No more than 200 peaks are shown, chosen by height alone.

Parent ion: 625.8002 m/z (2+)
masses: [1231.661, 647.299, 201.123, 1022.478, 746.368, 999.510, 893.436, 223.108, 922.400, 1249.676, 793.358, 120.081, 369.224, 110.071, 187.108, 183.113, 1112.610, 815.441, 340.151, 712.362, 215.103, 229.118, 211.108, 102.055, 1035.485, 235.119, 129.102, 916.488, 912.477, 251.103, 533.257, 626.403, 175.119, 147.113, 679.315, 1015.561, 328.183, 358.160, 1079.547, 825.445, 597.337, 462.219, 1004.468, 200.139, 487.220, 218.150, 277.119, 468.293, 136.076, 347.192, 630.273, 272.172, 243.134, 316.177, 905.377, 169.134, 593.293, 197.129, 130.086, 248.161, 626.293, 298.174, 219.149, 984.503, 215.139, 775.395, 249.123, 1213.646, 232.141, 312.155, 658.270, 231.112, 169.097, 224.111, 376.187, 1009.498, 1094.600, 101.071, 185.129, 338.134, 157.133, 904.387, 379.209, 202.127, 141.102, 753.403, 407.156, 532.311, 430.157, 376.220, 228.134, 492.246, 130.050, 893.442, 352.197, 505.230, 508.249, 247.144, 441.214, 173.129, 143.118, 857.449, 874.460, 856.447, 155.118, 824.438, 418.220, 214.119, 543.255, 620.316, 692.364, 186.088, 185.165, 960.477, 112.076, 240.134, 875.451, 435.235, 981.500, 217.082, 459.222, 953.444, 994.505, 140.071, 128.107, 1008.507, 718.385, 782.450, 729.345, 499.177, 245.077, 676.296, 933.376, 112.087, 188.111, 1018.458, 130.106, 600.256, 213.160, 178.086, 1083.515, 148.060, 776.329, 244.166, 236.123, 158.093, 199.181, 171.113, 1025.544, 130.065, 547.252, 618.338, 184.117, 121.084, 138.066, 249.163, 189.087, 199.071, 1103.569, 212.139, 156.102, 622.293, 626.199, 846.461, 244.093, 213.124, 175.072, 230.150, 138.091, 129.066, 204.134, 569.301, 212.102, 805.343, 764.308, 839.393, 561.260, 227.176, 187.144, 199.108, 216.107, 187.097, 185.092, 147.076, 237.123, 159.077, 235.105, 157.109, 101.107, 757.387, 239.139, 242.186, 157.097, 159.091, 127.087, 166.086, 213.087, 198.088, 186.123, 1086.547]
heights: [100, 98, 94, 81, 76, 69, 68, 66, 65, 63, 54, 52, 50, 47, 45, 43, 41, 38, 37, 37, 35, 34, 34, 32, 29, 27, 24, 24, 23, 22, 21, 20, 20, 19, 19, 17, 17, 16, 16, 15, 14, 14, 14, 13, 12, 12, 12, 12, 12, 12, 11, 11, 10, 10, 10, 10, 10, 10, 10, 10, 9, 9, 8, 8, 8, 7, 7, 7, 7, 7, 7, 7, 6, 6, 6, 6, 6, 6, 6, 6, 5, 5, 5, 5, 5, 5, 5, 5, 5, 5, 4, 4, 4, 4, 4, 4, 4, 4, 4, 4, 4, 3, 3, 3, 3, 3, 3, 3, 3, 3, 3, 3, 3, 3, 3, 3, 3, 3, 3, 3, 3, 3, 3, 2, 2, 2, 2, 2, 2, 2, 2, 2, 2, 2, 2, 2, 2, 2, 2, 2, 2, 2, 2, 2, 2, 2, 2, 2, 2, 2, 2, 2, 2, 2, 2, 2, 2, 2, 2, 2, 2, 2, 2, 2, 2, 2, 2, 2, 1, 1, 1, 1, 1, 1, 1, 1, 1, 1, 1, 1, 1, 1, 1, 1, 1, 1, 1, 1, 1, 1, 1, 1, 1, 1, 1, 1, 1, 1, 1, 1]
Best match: EVEFVNADEAK (confidence 0.99)
Mods: none
Calculated mass: 1249.5826 Da
Precursor error: +2.6 ppm
Matched intensity: 35%
Peptide ends: one end was not made by the enzyme
Identified fragments: imm. K at 101.107, a1 at 102.055, imm. F at 120.081, imm. F M+1 at 121.084, y1-H2O at 129.102, y1-NH3 at 130.086, y1 at 147.113, y2-H2O at 200.139, a2 at 201.123, a2 M+1 at 202.127, b2-H2O at 211.108, y2 at 218.150, b2 at 229.118, b3-H2O at 340.151, y3 at 347.192, b3 at 358.160, internal-VEF at 376.187, internal-NADE at 430.157, y4 at 462.219, b4-H2O at 487.220, b4 at 505.230, y5 at 533.257, y6-NH3 at 630.273, y6 at 647.299, y7-NH3 at 729.345, y7 at 746.368, y8 at 893.436, y9-H2O at 1004.468, y9 at 1022.478

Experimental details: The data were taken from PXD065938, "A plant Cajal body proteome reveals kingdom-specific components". This one is from Nicotiana benthamiana. The sample: material: leaf nuclear fractions and isolated Cajal bodies; extract: fluorescence-activated sorted nuclei and particles, crosslink reversed; method: label-free, Orbitrap Exploris 480, top20 HCD; pooled peak list. The sample was digested using trypsin. The software merged each recognised isotope cluster into one peak at charge 1.